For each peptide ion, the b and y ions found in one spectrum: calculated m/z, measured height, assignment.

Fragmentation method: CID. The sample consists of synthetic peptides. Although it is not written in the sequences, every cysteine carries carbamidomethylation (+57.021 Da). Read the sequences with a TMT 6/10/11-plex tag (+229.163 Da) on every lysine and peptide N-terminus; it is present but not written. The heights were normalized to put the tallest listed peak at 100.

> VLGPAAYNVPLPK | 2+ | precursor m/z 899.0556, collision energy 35
329.239	12	b1+
376.276	6	y1+
442.323	18	b2+
473.328	97	y2+
499.344	16	b3+
586.413	3	y3+
596.397	1	b4+
649.887	2	y10++
667.434	12	b5+
678.398	1	y11++
683.465	100	y4+
734.940	4	y12++
738.471	27	b6+
782.534	10	y5+
901.534	2	b7+
1015.577	22	b8+
1059.640	14	y7+
1114.646	70	b9+
1130.677	6	y8+
1201.714	1	y9+
1211.699	2	b10+
1298.767	13	y10+
1324.783	39	b11+
1355.788	18	y11+
1468.873	12	y12+

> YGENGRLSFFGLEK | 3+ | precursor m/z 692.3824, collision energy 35
376.276	67	y1+
393.234	21	b1+
450.255	12	b2+
453.735	42	b6++
505.318	50	y2+
510.277	8	b7++
528.800	4	y7++
553.793	12	b8++
579.298	62	b3+
585.342	4	y8++
618.402	29	y3+
627.327	29	b9++
663.393	17	y9++
675.424	100	y4+
700.862	8	b10++
729.372	29	b11++
748.925	100	y11++
750.362	33	b5+
785.914	33	b12++
813.446	8	y12++
822.492	54	y5+
841.957	100	y13++
850.436	79	b13++
906.463	4	b6+
969.561	21	y6+
1056.593	21	y7+
1169.677	17	y8+

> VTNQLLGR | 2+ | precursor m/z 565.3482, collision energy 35
175.119	9	y1+
229.658	54	y4++
232.140	5	y2+
329.239	47	b1+
345.224	9	y3+
430.286	15	b2+
458.309	11	y4+
544.329	33	b3+
586.367	12	y5+
672.388	75	b4+
700.410	21	y6+
785.472	80	b5+
801.458	100	y7+
898.556	48	b6+
955.577	33	b7+

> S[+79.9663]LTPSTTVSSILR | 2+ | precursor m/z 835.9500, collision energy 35
288.203	1	y2+
388.237	1	y7++
397.169	8	b1+
401.287	2	y3+
482.277	2	y9++
488.319	3	y4+
510.253	2	b2+
530.803	3	y10++
575.351	10	y5+
581.327	2	y11++
611.300	7	b3+
637.869	1	y12++
674.420	6	y6+
708.353	6	b4+
775.467	9	y7+
795.385	11	b5+
876.515	7	y8+
896.433	1	b6+
963.547	5	y9+
997.480	2	b7+
1060.600	100	y10+
1096.549	2	b8+
1161.647	19	y11+
1183.581	2	b9+
1274.731	18	y12+
1496.781	7	b12+

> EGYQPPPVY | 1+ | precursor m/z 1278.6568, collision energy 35
416.234	3	b2+
475.255	8	y4+
572.308	30	y5+
579.298	15	b3+
707.356	100	b4+
804.409	13	b5+
901.462	3	b6+
1097.583	24	b8+

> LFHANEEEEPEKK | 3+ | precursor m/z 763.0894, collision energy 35
314.194	7	b3++
343.254	47	b1+
349.713	3	b4++
367.270	53	y2++
376.276	30	y1+
471.256	17	b6++
480.318	17	y4++
490.323	60	b2+
535.777	3	b7++
600.298	23	b8++
609.361	53	y6++
627.382	53	b3+
664.820	37	b9++
673.882	50	y7++
698.419	37	b4+
713.346	3	b10++
733.534	20	y2+
738.403	13	y8++
812.462	20	b5+
830.943	80	y10++
862.576	7	y3+
899.473	77	y11++
941.504	37	b6+
956.496	30	b12++
959.629	100	y4+
973.007	83	y12++
1070.547	43	b7+
1088.672	17	y5+
1199.589	40	b8+
1217.714	10	y6+
1328.632	77	b9+
1346.757	7	y7+
1554.727	13	b11+
1589.842	3	y9+
1660.879	3	y10+

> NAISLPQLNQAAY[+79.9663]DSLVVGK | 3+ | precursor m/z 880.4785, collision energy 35
344.213	4	b1+
376.276	50	y1+
415.250	6	b2+
416.279	6	y6++
433.297	100	y2+
473.792	8	y7++
528.334	21	b3+
532.366	83	y3+
595.307	4	y8++
615.366	10	b4+
630.826	8	y9++
631.434	69	y4+
666.344	10	y10++
728.450	65	b5+
730.373	17	y11++
744.518	12	y5+
787.395	10	y12++
825.503	12	b6+
831.550	58	y6+
843.937	12	y13++
907.966	6	y14++
946.577	10	y7+
953.562	10	b7+
956.493	23	y15++
1013.035	6	y16++
1056.551	10	y17++
1066.646	15	b8+
1113.093	6	y18++
1148.611	6	y19++
1180.689	10	b9+
1189.607	6	y8+
1260.644	8	y9+
1308.747	10	b10+
1331.681	4	y10+
1379.784	6	b11+
1450.822	6	b12+

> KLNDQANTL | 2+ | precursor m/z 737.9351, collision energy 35
465.295	90	b4++
529.324	28	b5++
546.288	4	y5+
564.843	33	b6++
587.428	9	b1+
621.864	100	b7++
672.388	51	b8++
700.512	6	b2+
814.555	4	b3+
888.442	1	y8+
929.582	27	b4+
1057.641	6	b5+
1128.678	8	b6+
1242.721	2	b7+

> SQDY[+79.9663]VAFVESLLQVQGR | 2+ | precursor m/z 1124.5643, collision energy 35
317.202	1	b1+
360.199	8	y3+
445.261	14	b2+
459.267	17	y4+
560.288	100	b3+
587.326	25	y5+
700.410	33	y6+
723.409	11	y13++
803.317	28	b4+
813.494	18	y7+
900.526	91	y8+
902.386	51	b5+
966.467	1	y16++
973.423	68	b6+
1029.569	81	y9+
1128.637	30	y10+
1219.560	55	b8+
1275.706	59	y11+
1346.743	72	y12+
1348.602	54	b9+
1435.634	4	b10+
1445.811	25	y13+
1548.719	4	b11+
1661.802	20	b12+
1688.841	68	y14+
1789.861	15	b13+
1803.868	14	y15+
1888.930	10	b14+

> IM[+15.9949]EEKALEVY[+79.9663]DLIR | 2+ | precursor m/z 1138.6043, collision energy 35
343.254	5	b1+
401.287	46	y3+
490.290	7	b2+
516.314	6	y4+
586.292	3	y9++
619.332	16	b3+
645.381	4	b7++
709.902	5	b8++
748.375	26	b4+
759.344	23	y5+
764.921	9	y10++
829.442	6	y11++
858.412	53	y6+
880.951	6	b10++
893.963	12	y12++
938.464	16	b11++
967.481	23	y13++
987.455	10	y7+
995.006	21	b12++
1051.548	27	b13++
1100.539	51	y8+
1105.633	100	b5+
1171.576	36	y9+
1176.670	24	b6+
1289.754	28	b7+
1418.797	36	b8+
1517.865	21	b9+
1528.834	25	y10+
1657.876	9	y11+
1760.895	5	b10+
1786.919	6	y12+
1875.922	33	b11+
1933.954	5	y13+
1989.006	12	b12+

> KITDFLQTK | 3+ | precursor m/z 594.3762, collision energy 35
294.218	4	b1++
350.760	4	b2++
376.276	11	y1+
401.284	6	b3++
458.797	100	b4++
477.323	22	y2+
532.331	29	b5++
587.428	4	b1+
597.850	1	y8++
605.382	17	y3+
652.903	28	b7++
700.512	1	b2+
703.426	3	b8++
718.466	8	y4+
865.534	29	y5+
916.587	3	b4+
980.561	3	y6+
1063.655	2	b5+
1081.609	2	y7+
1176.739	2	b6+
1194.693	1	y8+

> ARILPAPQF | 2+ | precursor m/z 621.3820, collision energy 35
294.145	2	y2+
342.242	3	b4++
391.198	42	y3+
426.287	15	b6++
457.308	4	b2+
462.235	2	y4+
474.813	27	b7++
538.843	100	b8++
559.287	9	y5+
570.393	4	b3+
672.372	2	y6+
683.477	28	b4+
780.529	2	b5+
851.566	64	b6+
941.557	2	y8+
1076.678	2	b8+